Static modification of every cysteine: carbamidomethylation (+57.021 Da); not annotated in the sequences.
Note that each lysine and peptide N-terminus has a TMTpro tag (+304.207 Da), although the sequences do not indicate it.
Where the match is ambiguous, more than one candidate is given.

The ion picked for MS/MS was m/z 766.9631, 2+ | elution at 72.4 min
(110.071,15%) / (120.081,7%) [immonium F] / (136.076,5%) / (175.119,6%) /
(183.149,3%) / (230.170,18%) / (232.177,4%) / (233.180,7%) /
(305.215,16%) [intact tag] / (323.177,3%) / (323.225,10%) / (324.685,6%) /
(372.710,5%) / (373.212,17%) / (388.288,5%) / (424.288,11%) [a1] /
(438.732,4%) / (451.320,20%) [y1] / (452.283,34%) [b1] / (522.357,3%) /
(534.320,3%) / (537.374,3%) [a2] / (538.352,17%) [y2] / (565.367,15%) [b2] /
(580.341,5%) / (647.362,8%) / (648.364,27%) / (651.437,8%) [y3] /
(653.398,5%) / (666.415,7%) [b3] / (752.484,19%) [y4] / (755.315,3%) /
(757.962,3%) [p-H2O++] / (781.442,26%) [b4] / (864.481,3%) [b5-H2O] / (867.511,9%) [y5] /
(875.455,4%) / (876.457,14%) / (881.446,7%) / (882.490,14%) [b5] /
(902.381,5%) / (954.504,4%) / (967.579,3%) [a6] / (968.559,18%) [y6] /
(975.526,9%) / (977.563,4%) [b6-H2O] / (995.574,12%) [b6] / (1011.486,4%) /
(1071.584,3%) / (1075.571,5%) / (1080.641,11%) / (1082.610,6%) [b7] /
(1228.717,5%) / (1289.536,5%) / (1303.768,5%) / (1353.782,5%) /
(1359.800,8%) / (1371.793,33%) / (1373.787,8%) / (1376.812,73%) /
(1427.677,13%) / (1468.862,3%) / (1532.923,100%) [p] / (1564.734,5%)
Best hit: FITDTLSK (99%)
Modifications: only the fixed ones | Chemical formula: C58[13C]14H119N11[15N]4O20 | Precursor error: +0.6 ppm | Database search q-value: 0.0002 | Source protein: DNA polymerase beta (Polb, P06766) | Position in protein: 223-230 | Precursor neutral mass: 1531.912 Da

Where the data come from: Taxon: Rattus norvegicus. Digestion enzyme: trypsin. MS/MS acquired on Q Exactive HF.